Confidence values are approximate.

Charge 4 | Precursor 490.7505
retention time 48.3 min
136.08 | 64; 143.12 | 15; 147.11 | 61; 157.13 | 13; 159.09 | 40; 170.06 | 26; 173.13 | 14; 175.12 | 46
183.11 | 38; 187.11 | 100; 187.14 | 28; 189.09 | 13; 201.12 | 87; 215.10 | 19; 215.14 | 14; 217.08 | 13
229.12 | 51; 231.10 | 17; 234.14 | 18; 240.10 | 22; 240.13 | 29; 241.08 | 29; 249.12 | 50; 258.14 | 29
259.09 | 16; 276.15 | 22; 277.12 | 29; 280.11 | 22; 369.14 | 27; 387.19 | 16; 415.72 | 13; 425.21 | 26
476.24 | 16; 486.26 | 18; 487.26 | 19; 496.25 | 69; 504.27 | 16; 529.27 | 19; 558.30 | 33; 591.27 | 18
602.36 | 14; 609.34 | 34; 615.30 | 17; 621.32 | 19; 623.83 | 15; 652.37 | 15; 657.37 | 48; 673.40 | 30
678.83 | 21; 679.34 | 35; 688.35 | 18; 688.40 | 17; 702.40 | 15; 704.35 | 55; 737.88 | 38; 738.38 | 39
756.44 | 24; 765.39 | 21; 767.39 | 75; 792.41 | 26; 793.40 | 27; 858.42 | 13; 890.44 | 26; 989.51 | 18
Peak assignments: 201.12 -> a2; 147.11 -> y1; 229.12 -> b2; 738.38 -> y12++ isotope; 737.88 -> y12++; 679.34 -> y11-H2O++; 258.14 -> y2-H2O; 793.40 -> y13-NH3++; 890.44 -> y7; 276.15 -> y2; 486.26 -> y4-H2O; 989.51 -> y8; 688.35 -> y11++; 387.19 -> y3-H2O; 504.27 -> y4; 623.83 -> y10++
Leading candidate: VEEQVEEKVEEKVEEK (99%)
Modifications: none | Formula: C83H138N20O34 | Bonds covered: 9 of 15 | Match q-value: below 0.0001

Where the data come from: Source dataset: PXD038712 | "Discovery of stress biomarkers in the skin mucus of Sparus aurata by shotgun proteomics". Origin (species): Sparus aurata. Protease: trypsin. The mass spectrometer used for acquisition was Q Exactive.